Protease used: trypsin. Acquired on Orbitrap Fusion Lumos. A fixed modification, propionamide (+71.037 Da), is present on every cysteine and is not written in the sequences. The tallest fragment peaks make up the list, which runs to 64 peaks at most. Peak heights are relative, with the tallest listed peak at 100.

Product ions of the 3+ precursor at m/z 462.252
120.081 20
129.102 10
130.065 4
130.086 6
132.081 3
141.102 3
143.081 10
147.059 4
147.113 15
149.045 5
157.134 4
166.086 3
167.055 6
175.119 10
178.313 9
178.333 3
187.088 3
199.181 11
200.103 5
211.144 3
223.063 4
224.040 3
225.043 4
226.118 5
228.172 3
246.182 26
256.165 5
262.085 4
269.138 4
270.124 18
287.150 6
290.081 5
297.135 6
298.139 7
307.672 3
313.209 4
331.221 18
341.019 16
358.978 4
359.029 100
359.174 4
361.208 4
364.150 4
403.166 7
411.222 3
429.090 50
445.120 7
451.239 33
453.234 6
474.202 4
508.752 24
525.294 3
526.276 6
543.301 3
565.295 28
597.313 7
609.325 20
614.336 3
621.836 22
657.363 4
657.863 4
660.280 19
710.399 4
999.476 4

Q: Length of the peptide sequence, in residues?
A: A total of 12 residues.

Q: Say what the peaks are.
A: 175.119 (y1 +R) | 331.221 (y2 +R) | 543.301 (y4 +PD) | 614.336 (y5 +A) | 307.672 (y5++) | 451.239 (y7++ +CL) | 508.752 (y8++ +D) | 565.295 (y9++ +I) | 621.836 (y10++ +L) | 657.363 (y11++ +A) | 143.081 (b2 +AA) | 256.165 (b3 +L) | 313.209 (y2-H2O) | 525.294 (y4-H2O) | 526.276 (y4-NH3) | 597.313 (y5-NH3) | 710.399 (y6-NH3) | 999.476 (y8-NH3) | 228.172 (a3) | 359.174 (internal CLA) | 403.166 (internal IDC) | 474.202 (internal DCLA) | 657.863 (y11++ M+1)

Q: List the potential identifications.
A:
1. AALIDCLAPDRR 99%

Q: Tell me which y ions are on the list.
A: y1, y2, y4, y5, y7, y8, y9, y10 and y11.